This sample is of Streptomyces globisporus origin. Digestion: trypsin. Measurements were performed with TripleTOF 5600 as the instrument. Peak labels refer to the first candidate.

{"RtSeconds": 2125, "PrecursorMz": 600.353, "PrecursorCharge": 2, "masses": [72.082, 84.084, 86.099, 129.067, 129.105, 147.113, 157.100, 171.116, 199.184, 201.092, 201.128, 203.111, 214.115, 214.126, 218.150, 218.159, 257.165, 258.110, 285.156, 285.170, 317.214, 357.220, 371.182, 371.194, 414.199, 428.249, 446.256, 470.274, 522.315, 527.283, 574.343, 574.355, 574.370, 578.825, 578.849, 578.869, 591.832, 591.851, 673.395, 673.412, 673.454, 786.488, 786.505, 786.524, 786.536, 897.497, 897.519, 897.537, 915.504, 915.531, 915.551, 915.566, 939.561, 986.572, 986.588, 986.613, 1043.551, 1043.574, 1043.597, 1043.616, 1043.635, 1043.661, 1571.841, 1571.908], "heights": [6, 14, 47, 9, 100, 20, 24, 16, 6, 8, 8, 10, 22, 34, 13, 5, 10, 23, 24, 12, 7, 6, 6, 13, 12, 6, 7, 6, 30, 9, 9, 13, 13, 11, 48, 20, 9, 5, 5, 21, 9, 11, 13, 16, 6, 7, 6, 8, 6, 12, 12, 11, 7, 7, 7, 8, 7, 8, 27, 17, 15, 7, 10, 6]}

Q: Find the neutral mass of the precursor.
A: 1198.691 Da, calculated as (m/z − 1.00728) × 2.

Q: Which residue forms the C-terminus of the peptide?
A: K = lysine.

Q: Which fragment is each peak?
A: y1+ = 147.113, y2+ = 218.150, y3+ = 317.214, y4+ = 446.256, y5+ = 574.355, y6+ = 673.412, y7+ = 786.505, y8+ = 915.551, y9+ = 986.588, y10+ = 1043.616, y10++ = 522.315, b1+ = 157.100, b2+ = 214.115, b3+ = 285.156, b4+ = 414.199, b5+ = 527.283, y4-H2O+ = 428.249, y8-H2O+ = 897.537, a3+ = 257.165, precursor-NH3++ = 591.832, int GAE = 258.110, int GAEL = 371.194, Imm-V = 72.082, Imm-L/I = 86.099

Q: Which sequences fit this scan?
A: [+43.0058]-IGAELVKEVAK (high)

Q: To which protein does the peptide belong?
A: Chaperonin GroEL (groL, A0A423V5M7), residues 68 to 78.

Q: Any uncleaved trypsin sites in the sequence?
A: 1 missed, following K7.

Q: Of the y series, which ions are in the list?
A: y1, y2, y3, y4, y5, y6, y7, y8, y9 and y10.